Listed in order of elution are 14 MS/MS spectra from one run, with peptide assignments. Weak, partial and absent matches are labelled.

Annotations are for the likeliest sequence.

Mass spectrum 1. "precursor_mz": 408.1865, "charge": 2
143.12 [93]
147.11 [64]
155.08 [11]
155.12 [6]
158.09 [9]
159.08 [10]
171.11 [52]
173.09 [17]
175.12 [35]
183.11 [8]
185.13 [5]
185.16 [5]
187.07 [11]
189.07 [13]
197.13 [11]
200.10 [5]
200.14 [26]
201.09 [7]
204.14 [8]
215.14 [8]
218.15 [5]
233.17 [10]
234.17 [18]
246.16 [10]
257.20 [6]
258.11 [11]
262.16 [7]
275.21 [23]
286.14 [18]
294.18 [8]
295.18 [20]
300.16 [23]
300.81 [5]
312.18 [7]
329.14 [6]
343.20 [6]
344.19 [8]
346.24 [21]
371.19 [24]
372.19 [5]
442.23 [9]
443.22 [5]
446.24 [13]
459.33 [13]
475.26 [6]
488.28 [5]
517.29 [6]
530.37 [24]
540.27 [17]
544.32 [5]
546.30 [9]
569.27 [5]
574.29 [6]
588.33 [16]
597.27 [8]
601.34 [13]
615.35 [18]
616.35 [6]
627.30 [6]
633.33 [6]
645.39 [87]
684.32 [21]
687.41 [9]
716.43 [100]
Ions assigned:
175.12 → y1
312.18 → y2
443.22 → y3
540.27 → y4
627.30 → y5
684.32 → y6
189.07 → b2
158.09 → y1-NH3
Peptide call: MGSPMHR, 90%

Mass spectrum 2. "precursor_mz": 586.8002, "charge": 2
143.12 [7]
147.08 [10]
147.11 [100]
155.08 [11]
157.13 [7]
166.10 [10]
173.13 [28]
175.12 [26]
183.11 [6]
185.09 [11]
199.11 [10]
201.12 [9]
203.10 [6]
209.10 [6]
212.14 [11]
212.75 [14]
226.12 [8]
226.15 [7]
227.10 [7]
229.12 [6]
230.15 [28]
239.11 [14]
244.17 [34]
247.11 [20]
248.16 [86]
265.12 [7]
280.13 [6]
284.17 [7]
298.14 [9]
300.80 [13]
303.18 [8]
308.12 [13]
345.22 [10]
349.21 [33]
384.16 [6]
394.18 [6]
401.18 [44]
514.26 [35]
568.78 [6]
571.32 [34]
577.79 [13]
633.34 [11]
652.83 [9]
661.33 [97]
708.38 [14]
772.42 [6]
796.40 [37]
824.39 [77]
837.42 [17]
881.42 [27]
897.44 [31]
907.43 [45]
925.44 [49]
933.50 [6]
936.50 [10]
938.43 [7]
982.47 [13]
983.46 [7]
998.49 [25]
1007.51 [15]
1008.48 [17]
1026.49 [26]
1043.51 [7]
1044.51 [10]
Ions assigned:
147.11 → y1
248.16 → y2
349.21 → y3
772.42 → y6
401.18 → b3
514.26 → b4
661.33 → b5
824.39 → b6
925.44 → b7
1026.49 → b8
230.15 → y2-H2O
998.49 → y8-H2O
384.16 → b3-NH3
907.43 → b7-H2O
1008.48 → b8-H2O
633.34 → a5
796.40 → a6
897.44 → a7
577.79 → p-H2O++
185.09 → internal-TT-H2O
201.12 → internal-DL-CO
203.10 → internal-TT
229.12 → internal-DL
247.11 → internal-YT-H2O
265.12 → internal-YT
Peptide call: REDLFYTTK, 99%

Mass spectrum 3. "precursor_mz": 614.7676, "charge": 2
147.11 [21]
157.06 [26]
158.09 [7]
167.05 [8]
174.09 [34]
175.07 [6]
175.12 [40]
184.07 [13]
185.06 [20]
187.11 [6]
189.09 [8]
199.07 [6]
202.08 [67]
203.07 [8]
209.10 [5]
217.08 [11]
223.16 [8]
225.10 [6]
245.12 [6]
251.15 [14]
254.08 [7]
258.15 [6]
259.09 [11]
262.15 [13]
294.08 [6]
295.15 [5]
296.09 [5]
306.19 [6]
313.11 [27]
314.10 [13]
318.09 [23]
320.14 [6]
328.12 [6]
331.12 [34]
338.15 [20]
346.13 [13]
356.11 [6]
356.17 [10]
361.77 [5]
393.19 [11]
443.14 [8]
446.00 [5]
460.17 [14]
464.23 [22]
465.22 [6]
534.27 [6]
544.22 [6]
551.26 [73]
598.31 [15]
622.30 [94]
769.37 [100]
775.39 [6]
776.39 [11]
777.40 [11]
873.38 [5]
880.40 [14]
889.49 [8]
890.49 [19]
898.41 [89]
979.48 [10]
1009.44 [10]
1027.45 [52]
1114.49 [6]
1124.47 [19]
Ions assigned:
175.12 → y1
262.15 → y2
393.19 → y3
464.23 → y4
551.26 → y5
622.30 → y6
769.37 → y7
898.41 → y8
1027.45 → y9
1114.49 → y10
202.08 → b2
331.12 → b3
460.17 → b4
158.09 → y1-NH3
245.12 → y2-NH3
880.40 → y8-H2O
1009.44 → y9-H2O
184.07 → b2-H2O
185.06 → b2-NH3
313.11 → b3-H2O
314.10 → b3-NH3
443.14 → b4-NH3
174.09 → a2
189.09 → internal-SE-CO
199.07 → internal-SE-H2O
217.08 → internal-SE
259.09 → internal-EE
328.12 → internal-SEE-H2O
346.13 → internal-SEE
Peptide call: NSEEFASAMSR, 99%

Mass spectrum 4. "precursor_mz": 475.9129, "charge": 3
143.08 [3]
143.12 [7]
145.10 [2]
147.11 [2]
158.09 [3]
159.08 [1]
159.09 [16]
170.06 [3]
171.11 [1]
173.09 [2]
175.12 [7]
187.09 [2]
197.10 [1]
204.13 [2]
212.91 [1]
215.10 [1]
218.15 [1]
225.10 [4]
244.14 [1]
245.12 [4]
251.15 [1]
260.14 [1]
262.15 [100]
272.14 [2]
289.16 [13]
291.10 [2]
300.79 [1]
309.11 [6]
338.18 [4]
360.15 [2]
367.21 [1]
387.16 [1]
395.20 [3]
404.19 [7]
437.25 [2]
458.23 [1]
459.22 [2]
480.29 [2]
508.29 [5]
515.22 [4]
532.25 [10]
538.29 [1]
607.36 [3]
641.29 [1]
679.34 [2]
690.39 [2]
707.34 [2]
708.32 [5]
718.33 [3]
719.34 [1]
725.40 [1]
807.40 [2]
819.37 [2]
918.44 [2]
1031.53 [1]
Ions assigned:
175.12 → y1
289.16 → y2
404.19 → y3
532.25 → y4
718.33 → y5
819.37 → y6
918.44 → y7
1031.53 → y8
171.11 → b2
395.20 → b4
508.29 → b5
607.36 → b6
158.09 → y1-NH3
272.14 → y2-NH3
387.16 → y3-NH3
515.22 → y4-NH3
690.39 → b7-H2O
143.12 → a2
367.21 → a4
480.29 → a5
338.18 → internal-SHL
437.25 → internal-VSHL
159.09 → imm W
Peptide call: AVSHLVTWQDNR, 99%

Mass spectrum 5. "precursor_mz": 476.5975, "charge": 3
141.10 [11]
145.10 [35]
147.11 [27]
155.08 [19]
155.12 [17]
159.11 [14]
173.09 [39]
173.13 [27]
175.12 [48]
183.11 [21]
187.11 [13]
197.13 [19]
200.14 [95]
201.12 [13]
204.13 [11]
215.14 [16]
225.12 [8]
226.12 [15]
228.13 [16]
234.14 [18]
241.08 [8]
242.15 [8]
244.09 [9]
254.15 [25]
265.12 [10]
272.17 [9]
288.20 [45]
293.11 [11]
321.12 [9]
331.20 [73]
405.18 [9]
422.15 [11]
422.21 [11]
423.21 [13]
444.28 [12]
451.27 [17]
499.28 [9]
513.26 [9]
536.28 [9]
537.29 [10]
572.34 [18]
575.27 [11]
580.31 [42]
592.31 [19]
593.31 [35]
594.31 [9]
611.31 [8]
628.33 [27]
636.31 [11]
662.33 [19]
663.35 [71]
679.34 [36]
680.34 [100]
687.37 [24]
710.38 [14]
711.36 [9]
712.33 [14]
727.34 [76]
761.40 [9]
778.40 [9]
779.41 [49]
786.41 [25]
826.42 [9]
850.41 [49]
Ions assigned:
147.11 → y1
234.14 → y2
331.20 → y3
444.28 → y4
572.34 → y6
687.37 → y7
499.28 → b4
628.33 → b5
Peptide call: KLQEEIDGALPSK, 90%

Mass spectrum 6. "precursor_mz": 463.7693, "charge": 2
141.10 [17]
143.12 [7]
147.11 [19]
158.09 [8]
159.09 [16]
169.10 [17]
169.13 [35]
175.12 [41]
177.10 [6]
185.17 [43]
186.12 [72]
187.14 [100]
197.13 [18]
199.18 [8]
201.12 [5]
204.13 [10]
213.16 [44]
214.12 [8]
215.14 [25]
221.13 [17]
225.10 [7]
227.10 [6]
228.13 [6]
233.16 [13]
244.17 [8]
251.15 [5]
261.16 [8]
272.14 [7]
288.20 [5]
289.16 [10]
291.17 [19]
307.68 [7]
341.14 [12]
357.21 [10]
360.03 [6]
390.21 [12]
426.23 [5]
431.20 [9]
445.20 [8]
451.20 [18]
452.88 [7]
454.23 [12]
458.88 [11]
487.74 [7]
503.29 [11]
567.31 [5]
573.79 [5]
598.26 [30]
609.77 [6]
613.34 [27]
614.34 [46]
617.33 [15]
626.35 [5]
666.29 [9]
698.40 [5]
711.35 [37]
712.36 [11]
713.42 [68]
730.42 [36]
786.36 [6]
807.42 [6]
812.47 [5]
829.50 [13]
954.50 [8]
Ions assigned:
147.11 → y1
244.17 → y4++
713.42 → y6
357.21 → y6++
214.12 → b2
186.12 → a2
Peptide call: NVPENLLK, 90%
Likely also present: TLIFC[+57.0215]SGK, charge 2, m/z 463.24; its peaks: y2 204.13, b2 215.14, y3 291.17, y4 451.20, y5 598.26, y6 711.35

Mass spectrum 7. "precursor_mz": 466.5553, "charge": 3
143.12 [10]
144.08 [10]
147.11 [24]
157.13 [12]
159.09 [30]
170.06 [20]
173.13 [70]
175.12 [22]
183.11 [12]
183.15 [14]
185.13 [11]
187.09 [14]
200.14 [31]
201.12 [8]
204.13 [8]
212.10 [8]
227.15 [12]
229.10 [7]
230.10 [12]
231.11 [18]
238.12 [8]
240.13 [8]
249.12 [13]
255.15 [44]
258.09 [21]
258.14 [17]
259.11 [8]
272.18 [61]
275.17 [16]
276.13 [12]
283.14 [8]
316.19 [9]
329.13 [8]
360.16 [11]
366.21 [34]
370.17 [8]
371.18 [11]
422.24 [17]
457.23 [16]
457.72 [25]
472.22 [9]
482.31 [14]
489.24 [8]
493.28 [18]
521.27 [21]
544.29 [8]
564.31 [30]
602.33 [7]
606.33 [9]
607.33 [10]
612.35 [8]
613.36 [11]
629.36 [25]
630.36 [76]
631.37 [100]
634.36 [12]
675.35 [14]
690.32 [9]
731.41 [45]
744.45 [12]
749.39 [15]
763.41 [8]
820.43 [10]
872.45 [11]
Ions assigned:
147.11 → y1
275.17 → y2
422.24 → y3
493.28 → y4
564.31 → y5
763.41 → y7
258.14 → y2-NH3
675.35 → y6-NH3
259.11 → b2-H2O
360.16 → b3-H2O
249.12 → a2
Peptide call: EFTPC[+57.0215]AQAAFQK, 90%

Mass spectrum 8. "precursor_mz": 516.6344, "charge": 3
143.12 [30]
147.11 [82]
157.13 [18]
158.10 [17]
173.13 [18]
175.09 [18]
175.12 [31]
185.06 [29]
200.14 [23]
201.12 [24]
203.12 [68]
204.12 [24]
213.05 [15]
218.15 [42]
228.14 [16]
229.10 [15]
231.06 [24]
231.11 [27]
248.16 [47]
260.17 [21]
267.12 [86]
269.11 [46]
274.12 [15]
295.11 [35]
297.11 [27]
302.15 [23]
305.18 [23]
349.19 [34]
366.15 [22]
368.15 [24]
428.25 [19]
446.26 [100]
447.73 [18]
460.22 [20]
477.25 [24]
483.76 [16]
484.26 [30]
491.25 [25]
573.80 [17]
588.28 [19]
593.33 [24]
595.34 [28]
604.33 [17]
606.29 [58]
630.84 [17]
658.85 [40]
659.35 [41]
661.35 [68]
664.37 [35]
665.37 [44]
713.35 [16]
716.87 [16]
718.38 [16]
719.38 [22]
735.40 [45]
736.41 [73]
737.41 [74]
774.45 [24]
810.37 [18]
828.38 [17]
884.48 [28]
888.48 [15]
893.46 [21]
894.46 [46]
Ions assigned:
147.11 → y1
305.18 → y3
491.25 → y5
604.33 → y6
661.35 → y7
888.48 → y9
428.25 → y13+++
664.37 → b13-NH3++
774.45 → p++
Peptide call: HKAPIINIGIADTGK, 90%
Likely also present: M[+15.9949]FAAFPTTK, charge 2, m/z 515.26; its peaks: y2 248.16, b2 295.11, b3 366.15, y4 446.26, y5 593.33, y7 735.40

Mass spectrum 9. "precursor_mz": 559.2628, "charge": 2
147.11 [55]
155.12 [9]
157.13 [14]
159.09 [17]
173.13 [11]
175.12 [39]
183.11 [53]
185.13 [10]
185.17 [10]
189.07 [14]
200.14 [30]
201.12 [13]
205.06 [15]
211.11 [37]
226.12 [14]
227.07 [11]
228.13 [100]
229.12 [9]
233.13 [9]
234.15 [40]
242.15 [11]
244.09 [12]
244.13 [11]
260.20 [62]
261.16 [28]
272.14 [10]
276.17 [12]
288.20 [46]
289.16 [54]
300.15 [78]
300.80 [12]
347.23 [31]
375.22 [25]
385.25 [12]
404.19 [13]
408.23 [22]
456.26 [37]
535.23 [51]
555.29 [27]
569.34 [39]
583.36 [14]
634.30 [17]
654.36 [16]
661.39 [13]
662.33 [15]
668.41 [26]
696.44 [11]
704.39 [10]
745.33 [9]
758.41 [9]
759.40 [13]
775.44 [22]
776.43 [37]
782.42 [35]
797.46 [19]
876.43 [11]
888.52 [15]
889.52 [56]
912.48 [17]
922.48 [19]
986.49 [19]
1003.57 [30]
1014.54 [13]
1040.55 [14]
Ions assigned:
147.11 → y1
261.16 → y2
408.23 → y3
555.29 → y4
654.36 → y5
782.42 → y7
986.49 → y9
189.07 → b2
244.13 → y2-NH3
922.48 → y9-CH4SO
Peptide call: MGM[+15.9949]GAVFFNK, 80% or M[+15.9949]GMGAVFFNK, 10%

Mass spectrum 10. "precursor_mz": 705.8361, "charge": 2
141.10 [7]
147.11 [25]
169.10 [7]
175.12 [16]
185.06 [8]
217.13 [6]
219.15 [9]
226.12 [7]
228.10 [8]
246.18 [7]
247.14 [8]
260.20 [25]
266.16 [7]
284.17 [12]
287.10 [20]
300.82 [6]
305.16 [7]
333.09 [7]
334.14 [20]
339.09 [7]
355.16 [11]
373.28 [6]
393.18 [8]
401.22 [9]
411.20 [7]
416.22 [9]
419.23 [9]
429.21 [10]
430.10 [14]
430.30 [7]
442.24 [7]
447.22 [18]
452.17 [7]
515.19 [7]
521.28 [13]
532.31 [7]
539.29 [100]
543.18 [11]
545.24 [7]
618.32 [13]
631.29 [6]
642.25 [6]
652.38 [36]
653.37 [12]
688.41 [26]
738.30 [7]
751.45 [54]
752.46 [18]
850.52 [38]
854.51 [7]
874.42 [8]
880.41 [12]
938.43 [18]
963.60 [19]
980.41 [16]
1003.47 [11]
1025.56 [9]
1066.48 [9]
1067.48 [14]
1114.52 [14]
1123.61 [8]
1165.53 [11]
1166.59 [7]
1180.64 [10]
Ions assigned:
175.12 → y1
416.22 → y4
618.32 → y6
880.41 → y8
1114.52 → y10
169.10 → b2
141.10 → a2
Peptide call: APQSFFDTTPSGR, 90%

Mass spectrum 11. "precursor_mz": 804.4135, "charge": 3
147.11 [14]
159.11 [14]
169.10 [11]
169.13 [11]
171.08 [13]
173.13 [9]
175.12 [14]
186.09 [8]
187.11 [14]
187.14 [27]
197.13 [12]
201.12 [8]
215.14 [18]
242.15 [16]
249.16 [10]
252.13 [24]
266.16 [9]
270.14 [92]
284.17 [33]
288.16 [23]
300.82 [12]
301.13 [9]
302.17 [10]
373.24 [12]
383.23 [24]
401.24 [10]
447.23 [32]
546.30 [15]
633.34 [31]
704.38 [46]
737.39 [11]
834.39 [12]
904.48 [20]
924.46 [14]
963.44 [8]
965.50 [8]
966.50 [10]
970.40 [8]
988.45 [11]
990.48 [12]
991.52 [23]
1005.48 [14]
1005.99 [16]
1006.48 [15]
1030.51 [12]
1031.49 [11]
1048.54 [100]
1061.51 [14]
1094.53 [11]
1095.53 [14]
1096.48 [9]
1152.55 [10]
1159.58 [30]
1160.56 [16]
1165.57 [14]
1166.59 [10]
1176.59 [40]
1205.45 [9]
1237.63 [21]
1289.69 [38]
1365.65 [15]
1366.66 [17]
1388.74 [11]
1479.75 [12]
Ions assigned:
147.11 → y1
284.17 → y2
447.23 → y3
546.30 → y4
633.34 → y5
704.38 → y6
904.48 → y8
991.52 → y9
1048.54 → y10
1176.59 → y11
1289.69 → y12
1388.74 → y13
924.46 → y18++
1005.99 → y19++
187.11 → b2
288.16 → b3
401.24 → b4
266.16 → y2-H2O
1030.51 → y10-H2O
1159.58 → y11-NH3
169.10 → b2-H2O
270.14 → b3-H2O
383.23 → b4-H2O
1005.48 → b10-H2O
159.11 → a2
373.24 → a4
173.13 → internal-TV-CO
186.09 → internal-QG
187.14 → internal-TL-CO
197.13 → internal-TL-H2O
201.12 → internal-TV
215.14 → internal-TL
242.15 → internal-LQ
301.13 → internal-YH
302.17 → internal-STL
1006.48 → b10-H2O M+1
Peptide call: VSTLYSNNGSVLQGSTVASVYHK, 99%

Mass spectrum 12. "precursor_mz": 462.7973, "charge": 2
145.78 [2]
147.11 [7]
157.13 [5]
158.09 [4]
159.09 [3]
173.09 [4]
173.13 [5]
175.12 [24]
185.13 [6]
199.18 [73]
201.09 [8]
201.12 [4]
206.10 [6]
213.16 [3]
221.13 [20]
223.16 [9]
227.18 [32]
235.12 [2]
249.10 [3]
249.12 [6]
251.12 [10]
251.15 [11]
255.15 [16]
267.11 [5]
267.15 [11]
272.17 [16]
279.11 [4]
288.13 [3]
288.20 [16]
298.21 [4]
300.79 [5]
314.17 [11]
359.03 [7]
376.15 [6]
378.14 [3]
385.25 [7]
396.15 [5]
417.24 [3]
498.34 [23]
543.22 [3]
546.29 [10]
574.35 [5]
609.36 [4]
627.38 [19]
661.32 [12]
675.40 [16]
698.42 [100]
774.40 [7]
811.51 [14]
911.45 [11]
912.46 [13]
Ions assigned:
175.12 → y1
272.17 → y2
385.25 → y3
498.34 → y4
627.38 → y5
698.42 → y6
811.51 → y7
227.18 → b2
298.21 → b3
158.09 → y1-NH3
255.15 → y2-NH3
199.18 → a2
157.13 → internal-LA-CO
173.09 → internal-AE-CO
185.13 → internal-LA
201.09 → internal-AE
314.17 → internal-LAE
Peptide call: LLAELIPR, 99%
Likely also present: MFFEEHLHLDEEIR, charge 4, m/z 461.97; its peaks: b2 279.11, y2 288.20, y3 417.24, y4 546.29, y6 774.40, y7 911.45

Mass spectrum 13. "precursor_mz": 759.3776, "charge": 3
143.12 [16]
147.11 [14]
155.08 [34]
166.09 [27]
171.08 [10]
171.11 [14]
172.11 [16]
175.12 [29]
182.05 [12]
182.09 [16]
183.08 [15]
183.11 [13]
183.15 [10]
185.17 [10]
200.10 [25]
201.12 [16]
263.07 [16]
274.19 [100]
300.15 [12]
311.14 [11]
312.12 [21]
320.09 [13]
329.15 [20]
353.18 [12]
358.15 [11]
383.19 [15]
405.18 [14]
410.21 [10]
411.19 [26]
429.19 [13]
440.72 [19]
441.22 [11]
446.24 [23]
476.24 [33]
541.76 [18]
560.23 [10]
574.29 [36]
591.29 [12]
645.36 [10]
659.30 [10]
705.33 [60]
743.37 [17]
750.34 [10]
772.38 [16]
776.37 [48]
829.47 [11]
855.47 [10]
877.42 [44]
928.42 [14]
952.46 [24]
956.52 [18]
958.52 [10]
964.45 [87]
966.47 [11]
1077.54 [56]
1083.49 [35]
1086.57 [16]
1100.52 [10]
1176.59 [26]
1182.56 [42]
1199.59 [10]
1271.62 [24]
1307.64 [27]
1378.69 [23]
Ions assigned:
175.12 → y1
274.19 → y2
446.24 → y4
574.29 → y5
705.33 → y6
776.37 → y7
877.42 → y8
964.45 → y9
1077.54 → y10
1176.59 → y11
1307.64 → y12
1378.69 → y13
200.10 → b2
329.15 → b3
1100.52 → b10
1199.59 → b11
182.09 → b2-H2O
183.08 → b2-NH3
311.14 → b3-H2O
312.12 → b3-NH3
410.21 → b4-H2O
411.19 → b4-NH3
743.37 → b7-H2O
440.72 → b8-H2O++
441.22 → b8-NH3++
952.46 → b9-NH3
476.24 → b9-H2O++
1083.49 → b10-NH3
541.76 → b10-H2O++
1182.56 → b11-NH3
591.29 → b11-H2O++
172.11 → a2
143.12 → internal-LG-CO
171.11 → internal-LG
183.11 → internal-LS-H2O
201.12 → internal-LS
300.15 → internal-AEV
358.15 → internal-GYH
429.19 → internal-GYHA
Peptide call: QAEVLGYHAMVLSTAMQGDVR, 99%

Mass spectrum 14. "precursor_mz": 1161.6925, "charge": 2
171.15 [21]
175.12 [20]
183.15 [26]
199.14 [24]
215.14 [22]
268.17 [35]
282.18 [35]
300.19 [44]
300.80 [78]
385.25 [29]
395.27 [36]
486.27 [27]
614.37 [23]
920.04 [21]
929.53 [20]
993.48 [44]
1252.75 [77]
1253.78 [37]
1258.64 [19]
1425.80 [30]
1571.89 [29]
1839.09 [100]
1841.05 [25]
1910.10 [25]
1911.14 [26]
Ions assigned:
175.12 → y1
614.37 → y5
929.53 → y8
1252.75 → y11
1571.89 → y14
1839.09 → y17
920.04 → y17++
1910.10 → y18
199.14 → b2
300.19 → b3
282.18 → b3-H2O
395.27 → b4-H2O
171.15 → a2
215.14 → internal-TI
268.17 → internal-PGL
385.25 → internal-VTIA
486.27 → internal-PGLFA
Peptide call: VVTIAPGLFATPLLTTLPDKVR, 90%

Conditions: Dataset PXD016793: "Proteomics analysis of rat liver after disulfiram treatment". Organism of origin: Rattus norvegicus. Recorded for this sample: strain: Sprague-Dawley; material: liver; treatment: disulfiram; dose: 100 mg/kg body weight; medium: standard diet; time: 12 weeks. Digestion was done with trypsin. The peptide ions were fragmented by HCD; the mass spectrometer was Q Exactive.